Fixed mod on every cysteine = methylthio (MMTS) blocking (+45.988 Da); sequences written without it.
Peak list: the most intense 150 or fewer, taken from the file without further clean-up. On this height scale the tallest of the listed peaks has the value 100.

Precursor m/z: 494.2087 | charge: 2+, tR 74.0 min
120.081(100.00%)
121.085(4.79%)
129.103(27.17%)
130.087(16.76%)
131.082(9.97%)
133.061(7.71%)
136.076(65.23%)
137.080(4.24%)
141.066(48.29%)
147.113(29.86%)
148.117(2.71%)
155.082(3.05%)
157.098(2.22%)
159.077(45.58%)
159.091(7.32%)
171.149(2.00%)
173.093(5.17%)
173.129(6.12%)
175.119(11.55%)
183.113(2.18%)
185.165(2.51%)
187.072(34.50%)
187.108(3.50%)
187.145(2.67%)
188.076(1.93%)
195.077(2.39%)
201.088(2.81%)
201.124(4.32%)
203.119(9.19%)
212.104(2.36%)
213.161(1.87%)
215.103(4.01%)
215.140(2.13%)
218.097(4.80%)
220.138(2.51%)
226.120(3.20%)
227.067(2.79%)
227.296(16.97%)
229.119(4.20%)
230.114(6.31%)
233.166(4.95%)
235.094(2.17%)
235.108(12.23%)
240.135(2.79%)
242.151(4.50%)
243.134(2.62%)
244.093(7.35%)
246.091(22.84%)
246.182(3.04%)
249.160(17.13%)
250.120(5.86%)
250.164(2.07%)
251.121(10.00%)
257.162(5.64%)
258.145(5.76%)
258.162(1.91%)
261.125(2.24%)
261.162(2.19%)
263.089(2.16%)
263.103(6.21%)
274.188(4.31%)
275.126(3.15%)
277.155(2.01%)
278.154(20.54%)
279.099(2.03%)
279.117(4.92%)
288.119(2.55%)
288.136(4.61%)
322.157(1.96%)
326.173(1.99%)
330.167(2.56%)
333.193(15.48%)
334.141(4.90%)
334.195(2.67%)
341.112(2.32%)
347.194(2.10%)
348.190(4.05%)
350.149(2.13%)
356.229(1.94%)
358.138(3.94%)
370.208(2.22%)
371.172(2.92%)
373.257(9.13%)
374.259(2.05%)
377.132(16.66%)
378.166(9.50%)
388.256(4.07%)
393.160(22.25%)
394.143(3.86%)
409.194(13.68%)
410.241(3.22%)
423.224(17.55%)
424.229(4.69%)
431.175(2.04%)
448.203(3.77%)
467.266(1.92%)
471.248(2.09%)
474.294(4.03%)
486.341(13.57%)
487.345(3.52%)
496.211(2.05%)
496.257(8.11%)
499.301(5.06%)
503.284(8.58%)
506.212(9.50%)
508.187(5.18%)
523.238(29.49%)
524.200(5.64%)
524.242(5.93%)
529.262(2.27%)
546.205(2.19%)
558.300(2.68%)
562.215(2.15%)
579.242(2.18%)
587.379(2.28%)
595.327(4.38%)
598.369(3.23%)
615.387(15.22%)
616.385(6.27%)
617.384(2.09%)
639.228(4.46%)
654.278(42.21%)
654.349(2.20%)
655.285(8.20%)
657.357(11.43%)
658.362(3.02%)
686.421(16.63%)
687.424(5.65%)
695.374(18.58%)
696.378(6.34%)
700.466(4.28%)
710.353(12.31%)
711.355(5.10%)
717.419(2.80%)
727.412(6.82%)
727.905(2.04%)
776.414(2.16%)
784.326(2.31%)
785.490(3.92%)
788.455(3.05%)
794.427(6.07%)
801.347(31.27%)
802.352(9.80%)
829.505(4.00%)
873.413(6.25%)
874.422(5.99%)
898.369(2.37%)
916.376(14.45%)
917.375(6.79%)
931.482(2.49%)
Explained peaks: y1 +K (147.113); y2 +M (278.154); y3 +M (409.194); y4 +N (523.238); y5 +M (654.278); y6 +F (801.347); y7 +D (916.376); b2 +AD (187.072); b3 +F (334.141); y1-H2O (129.103); y1-NH3 (130.087); y2-NH3 (261.125); y4-NH3 (506.212); y6-NH3 (784.326); y7-H2O (898.369); a2 (159.077); int(MNM) (377.132); int(FMN) (393.160); int(DFM) (394.143); int(DFMN) (508.187); int(FMNM) (524.200); imm F (120.081); imm F M+1 (121.085); y1 M+1 (148.117); b2 M+1 (188.076); y4 M+1 (524.242); y5 M+1 (655.285); y6 M+1 (802.352); y7 M+1 (917.375)
Putative peptide: ADFMNMMK 99%
Modifications: none
Error: +0.5 ppm
Source protein: Sorting nexin 2A (SNX2A, Q8L5Z7)
Location: 546-553
Protein's organism: Arabidopsis thaliana
Precursor neutral mass: 986.403 Da
Stretches of unproven order: none

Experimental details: In terms of species, the sample is from Arabidopsis thaliana. Recorded for this sample: strain: Col-0; material: seedlings, 7-day-old; extract: streptavidin pull-down of biotinylated proteins, on-bead trypsin digest. The proteins had been digested by trypsin. Peptides were fragmented with HCD and the spectra were recorded on Orbitrap Exploris 480.